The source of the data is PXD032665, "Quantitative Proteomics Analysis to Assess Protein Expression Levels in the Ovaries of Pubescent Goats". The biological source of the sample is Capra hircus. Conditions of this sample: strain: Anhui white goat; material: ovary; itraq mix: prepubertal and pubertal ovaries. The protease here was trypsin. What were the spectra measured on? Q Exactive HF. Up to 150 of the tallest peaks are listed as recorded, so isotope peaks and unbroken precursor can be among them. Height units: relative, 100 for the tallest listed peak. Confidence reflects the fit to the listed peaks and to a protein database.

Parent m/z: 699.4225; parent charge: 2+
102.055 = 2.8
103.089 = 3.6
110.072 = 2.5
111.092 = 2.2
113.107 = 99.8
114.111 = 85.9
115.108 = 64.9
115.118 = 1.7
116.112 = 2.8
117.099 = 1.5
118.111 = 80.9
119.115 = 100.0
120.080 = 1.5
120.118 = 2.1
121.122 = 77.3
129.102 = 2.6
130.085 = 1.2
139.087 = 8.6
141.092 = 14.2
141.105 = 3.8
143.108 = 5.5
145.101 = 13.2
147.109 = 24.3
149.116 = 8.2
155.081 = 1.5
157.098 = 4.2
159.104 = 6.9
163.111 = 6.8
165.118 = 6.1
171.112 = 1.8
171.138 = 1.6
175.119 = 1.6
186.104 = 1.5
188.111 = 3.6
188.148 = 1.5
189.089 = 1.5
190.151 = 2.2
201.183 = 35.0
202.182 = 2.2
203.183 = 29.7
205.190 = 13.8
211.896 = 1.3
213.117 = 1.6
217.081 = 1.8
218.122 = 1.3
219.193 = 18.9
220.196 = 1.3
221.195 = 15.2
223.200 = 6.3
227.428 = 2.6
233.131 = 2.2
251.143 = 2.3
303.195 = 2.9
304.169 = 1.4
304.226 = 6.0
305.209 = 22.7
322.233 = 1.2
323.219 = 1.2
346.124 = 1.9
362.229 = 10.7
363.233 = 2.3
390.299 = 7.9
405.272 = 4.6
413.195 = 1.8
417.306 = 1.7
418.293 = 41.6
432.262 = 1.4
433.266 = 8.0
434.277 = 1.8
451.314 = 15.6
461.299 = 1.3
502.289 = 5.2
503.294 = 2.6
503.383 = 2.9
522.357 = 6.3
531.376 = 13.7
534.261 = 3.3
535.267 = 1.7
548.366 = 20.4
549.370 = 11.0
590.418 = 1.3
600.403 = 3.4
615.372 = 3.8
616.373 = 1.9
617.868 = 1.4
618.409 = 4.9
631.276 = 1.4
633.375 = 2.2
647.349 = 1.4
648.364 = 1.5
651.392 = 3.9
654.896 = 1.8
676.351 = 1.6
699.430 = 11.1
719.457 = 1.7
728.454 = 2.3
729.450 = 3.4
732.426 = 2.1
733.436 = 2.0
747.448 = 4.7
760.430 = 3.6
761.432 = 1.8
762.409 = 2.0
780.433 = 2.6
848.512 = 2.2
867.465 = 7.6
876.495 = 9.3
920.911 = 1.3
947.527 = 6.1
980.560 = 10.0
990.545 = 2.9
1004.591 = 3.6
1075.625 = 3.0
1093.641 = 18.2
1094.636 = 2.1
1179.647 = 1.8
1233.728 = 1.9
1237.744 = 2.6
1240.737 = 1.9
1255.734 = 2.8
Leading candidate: (itraq8)-ILSEEAK(itraq8), confident
Modified residues: an iTRAQ 8-plex tag on the N-terminus and an iTRAQ 8-plex tag on K7; Monoisotopic mass: 1396.8387 Da; Intensity explained: 59%; Backbone bonds with an ion: 6 of 6; Protein match: Methylmalonyl-CoA epimerase, mitochondrial (MCEE, A0A452FD94); Protein positions: 147-153; Species: Capra hircus; Precursor neutral mass: 1396.830 Da
Peak labels: 102.055 is Imm-E, 113.107 is reporter, 114.111 is reporter, 115.108 is reporter, 115.118 is reporter, 116.112 is reporter, 118.111 is reporter, 119.115 is reporter, 120.118 is reporter, 121.122 is reporter, 305.209 is whole tag, 346.124 is internal SEE, 390.299 is a1, 418.293 is b1, 451.314 is y1, 503.383 is a2, 531.376 is b2, 590.418 is a3, 600.403 is b3-H2O, 618.409 is b3, 651.392 is y3, 719.457 is a4, 747.448 is b4, 780.433 is y4, 867.465 is y5, 876.495 is b5, 947.527 is b6